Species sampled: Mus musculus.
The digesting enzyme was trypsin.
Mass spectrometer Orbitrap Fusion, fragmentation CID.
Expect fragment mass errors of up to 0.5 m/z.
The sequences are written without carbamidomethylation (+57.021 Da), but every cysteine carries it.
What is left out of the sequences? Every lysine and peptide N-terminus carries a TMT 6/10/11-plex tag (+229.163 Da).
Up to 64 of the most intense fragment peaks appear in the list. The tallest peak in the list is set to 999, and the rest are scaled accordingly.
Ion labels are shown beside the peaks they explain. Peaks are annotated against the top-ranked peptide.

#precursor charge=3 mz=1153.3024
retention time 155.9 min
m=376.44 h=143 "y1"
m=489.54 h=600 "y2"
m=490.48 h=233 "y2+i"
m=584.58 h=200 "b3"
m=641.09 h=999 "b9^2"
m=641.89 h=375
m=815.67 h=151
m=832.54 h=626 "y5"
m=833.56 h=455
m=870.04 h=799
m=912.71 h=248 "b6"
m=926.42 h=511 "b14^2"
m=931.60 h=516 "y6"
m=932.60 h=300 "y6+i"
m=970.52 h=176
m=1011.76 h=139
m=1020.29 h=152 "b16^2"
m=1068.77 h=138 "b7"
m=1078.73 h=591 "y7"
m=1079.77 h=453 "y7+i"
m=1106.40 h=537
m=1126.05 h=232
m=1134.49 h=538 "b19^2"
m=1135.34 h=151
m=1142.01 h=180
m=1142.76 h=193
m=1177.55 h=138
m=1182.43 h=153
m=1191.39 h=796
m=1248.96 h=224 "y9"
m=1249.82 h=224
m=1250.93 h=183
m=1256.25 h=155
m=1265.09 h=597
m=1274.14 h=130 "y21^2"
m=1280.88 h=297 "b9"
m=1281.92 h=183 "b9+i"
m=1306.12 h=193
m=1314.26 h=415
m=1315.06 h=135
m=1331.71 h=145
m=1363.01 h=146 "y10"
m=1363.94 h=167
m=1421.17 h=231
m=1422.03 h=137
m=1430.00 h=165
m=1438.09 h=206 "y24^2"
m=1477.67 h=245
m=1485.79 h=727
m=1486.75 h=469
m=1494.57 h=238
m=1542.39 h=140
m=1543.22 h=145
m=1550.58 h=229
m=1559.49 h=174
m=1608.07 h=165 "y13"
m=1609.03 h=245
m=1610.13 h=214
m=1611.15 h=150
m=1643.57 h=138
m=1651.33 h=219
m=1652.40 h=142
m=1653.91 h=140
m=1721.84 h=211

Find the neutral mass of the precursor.
By the relation M = (m/z − 1.00728) × 3, M is 3456.885 Da.

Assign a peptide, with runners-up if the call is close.
LLQTLNRPDSELQLSTGNGLFVNNDLK
Conf.: 0.99

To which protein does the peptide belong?
Alpha-1-antitrypsin 1-1 (Serpina1a, P07758), residues 117 to 143 (not unique: other genes encoding it, 4).